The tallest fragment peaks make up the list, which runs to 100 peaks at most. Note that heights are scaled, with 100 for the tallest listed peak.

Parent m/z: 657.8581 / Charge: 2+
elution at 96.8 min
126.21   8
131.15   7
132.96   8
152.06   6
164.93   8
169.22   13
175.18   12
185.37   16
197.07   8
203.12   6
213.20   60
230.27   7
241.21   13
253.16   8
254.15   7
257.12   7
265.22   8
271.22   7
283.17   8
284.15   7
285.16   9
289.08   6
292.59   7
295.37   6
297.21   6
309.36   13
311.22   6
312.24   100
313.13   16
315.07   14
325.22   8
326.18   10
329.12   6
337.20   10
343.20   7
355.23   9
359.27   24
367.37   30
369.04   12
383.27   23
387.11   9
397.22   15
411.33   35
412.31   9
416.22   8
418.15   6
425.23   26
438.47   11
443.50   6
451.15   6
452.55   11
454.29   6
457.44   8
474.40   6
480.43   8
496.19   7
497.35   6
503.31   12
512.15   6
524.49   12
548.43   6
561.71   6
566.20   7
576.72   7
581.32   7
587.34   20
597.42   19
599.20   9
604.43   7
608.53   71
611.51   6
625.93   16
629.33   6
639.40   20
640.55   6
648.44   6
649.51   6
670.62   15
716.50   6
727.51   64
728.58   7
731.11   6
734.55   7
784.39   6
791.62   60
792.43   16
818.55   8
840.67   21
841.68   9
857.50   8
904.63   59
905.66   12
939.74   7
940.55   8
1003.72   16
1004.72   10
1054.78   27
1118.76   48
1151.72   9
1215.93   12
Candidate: VPDVLGM[+15.9949]LDALR
Conf.: 99%
Modified residues: oxidation on M7
Molecular formula: C57H99N15O18S
Explained intensity: 42%
Bond coverage: 10 of 11
Source protein: Triosephosphate isomerase (tpiA, Q9RUP5)
Location: 233-244
Neutral mass: 1313.702 Da
Order not shown by the fragments: A10-L11
Identified fragments: 175.18 [y1]; 359.27 [y3]; 474.40 [y4]; 587.34 [y5]; 734.55 [y6]; 791.62 [y7]; 904.63 [y8]; 1003.72 [y9]; 1118.76 [y10]; 1215.93 [y11]; 608.53 [y11²⁺]; 312.24 [b3]; 411.33 [b4]; 524.49 [b5]; 581.32 [b6]; 271.22 [y2-NH3]; 457.44 [y4-NH3]; 716.50 [y6-H2O]; 169.22 [a2]; 383.27 [a4]; 412.31 [b4+i]; 792.43 [y7+i]; 905.66 [y8+i]; 1004.72 [y9+i]

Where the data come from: Proteins were cut into peptides with trypsin. Which fragmentation method? HCD. Fragment tolerance: 0.5 m/z.